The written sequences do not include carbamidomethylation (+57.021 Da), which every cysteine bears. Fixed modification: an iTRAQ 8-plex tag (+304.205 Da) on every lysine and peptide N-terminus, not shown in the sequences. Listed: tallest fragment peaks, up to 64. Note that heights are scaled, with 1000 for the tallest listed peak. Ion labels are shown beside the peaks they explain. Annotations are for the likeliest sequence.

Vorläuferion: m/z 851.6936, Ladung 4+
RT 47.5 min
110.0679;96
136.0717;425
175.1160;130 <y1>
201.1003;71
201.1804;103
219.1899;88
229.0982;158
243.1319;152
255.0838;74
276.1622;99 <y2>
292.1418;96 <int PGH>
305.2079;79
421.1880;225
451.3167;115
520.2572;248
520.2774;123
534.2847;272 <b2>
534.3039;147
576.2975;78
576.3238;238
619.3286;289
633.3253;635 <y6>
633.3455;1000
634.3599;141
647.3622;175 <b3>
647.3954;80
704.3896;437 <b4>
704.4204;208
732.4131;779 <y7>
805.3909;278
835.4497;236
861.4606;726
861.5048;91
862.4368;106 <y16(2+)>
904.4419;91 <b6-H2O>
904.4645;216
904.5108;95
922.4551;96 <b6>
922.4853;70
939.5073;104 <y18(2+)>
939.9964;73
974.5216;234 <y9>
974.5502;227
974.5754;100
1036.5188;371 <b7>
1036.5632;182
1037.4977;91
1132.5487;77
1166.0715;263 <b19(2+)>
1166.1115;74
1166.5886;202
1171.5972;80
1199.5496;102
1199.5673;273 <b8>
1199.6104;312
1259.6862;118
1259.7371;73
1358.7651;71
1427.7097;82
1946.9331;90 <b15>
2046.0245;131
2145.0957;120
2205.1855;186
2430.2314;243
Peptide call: NDLGMSNYPMVPGHEVVGEVLEVGSNVTR (99%)
Matched intensity: 34% | Bonds covered: 15 of 28

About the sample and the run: This one is from Arachis hypogaea. Sample details: run type: fraction series; material: shell; extract: high-pH reversed-phase peptide fraction; itraq channels: mixed treatment conditions. Digested with trypsin. Run on TripleTOF 5600.